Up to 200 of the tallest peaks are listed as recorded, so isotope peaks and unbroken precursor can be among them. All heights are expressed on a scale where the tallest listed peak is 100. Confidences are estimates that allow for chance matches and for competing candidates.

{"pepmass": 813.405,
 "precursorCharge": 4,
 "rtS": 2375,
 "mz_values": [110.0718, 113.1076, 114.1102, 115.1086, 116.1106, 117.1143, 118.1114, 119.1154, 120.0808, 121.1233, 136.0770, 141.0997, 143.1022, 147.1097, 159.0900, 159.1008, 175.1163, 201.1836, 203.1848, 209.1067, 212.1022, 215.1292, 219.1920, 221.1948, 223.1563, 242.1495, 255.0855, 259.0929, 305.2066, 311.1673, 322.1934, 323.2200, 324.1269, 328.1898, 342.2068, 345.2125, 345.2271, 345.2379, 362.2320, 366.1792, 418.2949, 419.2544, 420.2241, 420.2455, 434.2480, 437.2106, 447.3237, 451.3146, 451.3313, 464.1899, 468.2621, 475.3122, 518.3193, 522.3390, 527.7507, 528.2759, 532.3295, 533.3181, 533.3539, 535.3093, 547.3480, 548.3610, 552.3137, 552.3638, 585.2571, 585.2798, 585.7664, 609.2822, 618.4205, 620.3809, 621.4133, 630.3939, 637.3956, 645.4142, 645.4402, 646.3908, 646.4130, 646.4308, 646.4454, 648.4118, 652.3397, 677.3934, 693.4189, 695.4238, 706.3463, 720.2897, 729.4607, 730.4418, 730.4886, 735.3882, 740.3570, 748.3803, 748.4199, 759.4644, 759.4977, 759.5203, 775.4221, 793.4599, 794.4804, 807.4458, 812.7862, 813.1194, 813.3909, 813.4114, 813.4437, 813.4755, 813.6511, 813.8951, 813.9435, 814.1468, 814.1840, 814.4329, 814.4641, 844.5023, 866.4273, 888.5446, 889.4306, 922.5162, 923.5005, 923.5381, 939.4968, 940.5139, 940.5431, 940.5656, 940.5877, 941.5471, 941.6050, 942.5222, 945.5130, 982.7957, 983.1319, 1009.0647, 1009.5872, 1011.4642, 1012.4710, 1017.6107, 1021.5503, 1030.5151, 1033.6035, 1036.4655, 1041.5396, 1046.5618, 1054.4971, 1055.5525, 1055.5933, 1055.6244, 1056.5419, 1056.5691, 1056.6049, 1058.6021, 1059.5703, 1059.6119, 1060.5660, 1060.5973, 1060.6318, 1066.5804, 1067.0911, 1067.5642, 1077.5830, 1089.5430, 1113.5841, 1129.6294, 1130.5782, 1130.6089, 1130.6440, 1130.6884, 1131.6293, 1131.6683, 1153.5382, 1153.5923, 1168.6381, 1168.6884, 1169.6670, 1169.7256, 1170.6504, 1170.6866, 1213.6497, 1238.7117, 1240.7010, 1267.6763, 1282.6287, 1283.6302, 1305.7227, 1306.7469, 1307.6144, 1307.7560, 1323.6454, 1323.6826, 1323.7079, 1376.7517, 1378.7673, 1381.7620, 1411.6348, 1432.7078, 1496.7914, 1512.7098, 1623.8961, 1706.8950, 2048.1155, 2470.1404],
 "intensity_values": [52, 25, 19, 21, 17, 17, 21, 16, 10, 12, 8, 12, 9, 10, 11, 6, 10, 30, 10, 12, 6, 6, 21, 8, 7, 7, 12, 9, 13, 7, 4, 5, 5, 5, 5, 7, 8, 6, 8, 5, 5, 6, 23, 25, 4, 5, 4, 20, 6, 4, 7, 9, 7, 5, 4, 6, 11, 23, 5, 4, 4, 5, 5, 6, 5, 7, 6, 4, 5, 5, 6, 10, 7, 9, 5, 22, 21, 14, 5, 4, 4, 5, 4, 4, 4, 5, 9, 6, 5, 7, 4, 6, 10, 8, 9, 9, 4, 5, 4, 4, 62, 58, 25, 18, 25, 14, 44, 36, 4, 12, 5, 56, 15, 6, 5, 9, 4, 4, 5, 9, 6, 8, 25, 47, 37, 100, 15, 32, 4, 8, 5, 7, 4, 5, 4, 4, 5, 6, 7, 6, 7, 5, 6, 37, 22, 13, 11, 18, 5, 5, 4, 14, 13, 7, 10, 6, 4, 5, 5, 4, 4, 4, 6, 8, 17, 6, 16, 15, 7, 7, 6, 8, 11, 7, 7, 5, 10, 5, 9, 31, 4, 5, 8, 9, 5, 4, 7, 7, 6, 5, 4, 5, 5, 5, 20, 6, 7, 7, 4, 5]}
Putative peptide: [iTRAQ8plex]-YAREDDDLETLERDVSEESGWK[iTRAQ8plex]
Estimated probability: 90%
Mods: an iTRAQ 8-plex tag on the N-terminus and an iTRAQ 8-plex tag on K22; Molecular formula: C125[13C]14H216N36[15N]2O51; Intensity explained: 13%; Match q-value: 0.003; Neutral mass: 3249.591 Da; Order taken from the database: Y1-R3, E4-D5, L11-E12, R13-E18, S19-G20
Peaks accounted for: 113.1076 reporter | 114.1102 reporter | 115.1086 reporter | 116.1106 reporter | 117.1143 reporter | 118.1114 reporter | 119.1154 reporter | 136.0770 imm Y | 159.0900 imm W | 451.3146 y1 | 527.7507 b6²⁺ | 585.2798 b7²⁺ | 620.3809 y2-NH3 | 637.3956 y2 | 677.3934 b3-H2O | 695.4238 b3 | 706.3463 b9²⁺ | 740.3570 y10-NH3²⁺ | 939.4968 b5 | 1041.5396 y15²⁺ | 1054.4971 b6 | 1282.6287 b8 | 1283.6302 b8 M+1 | 1307.6144 b20²⁺ | 1323.6454 y9-NH3 | 1411.6348 b9 | 1496.7914 y10 | 1512.7098 b10 | 2470.1404 b18

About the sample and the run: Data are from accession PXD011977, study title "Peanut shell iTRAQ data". Organism: Arachis hypogaea. Experimental condition: run type: fraction series; material: shell; extract: high-pH reversed-phase peptide fraction; itraq channels: mixed treatment conditions. Digestion enzyme: trypsin. Instrument = TripleTOF 5600.